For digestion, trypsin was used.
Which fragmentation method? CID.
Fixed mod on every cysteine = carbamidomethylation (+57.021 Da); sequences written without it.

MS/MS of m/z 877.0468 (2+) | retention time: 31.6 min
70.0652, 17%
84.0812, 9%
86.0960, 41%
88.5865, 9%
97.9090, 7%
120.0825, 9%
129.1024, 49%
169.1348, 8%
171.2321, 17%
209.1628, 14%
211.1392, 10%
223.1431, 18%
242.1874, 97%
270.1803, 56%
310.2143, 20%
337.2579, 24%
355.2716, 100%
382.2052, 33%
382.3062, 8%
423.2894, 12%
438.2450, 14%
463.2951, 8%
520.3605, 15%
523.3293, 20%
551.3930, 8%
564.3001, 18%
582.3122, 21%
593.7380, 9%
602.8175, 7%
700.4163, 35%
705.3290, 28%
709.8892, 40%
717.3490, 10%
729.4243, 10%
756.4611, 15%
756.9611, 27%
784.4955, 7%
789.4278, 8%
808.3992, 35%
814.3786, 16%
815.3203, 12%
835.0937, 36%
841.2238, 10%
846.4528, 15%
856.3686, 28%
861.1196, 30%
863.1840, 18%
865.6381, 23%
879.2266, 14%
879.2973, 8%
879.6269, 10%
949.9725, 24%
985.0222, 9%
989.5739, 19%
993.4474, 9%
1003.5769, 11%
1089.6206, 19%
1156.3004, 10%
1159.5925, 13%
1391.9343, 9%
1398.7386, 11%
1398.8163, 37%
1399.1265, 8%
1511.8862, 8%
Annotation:
mz,ion
438.2450,y(7)++
1089.6206,y(9) +TI
1398.8163,y(12) +PVI
756.4611,y(13)++ +L
242.1874,b(2) +IK
355.2716,b(3) +L
551.3930,b(5) +PV
129.1024,y(1)-H2O
337.2579,b(3)-H2O
310.2143,internal LPV
70.0652,immonium P
84.0812,immonium K-NH3
86.0960,immonium L/I
120.0825,immonium F
756.9611,y(13)++ M+1
Putative IDs: {"IKLPVITIPEELFLK": "highly likely"}
Formula: C86H145N17O21 | Precursor mass error: -0.6 ppm | Intensity explained: 37% | Backbone bonds with an ion: 5 of 14 | Precursor neutral mass: 1752.079 Da | Order not fixed by the main ion series: I1-K2, P4-V5, T7-I8, P9-K15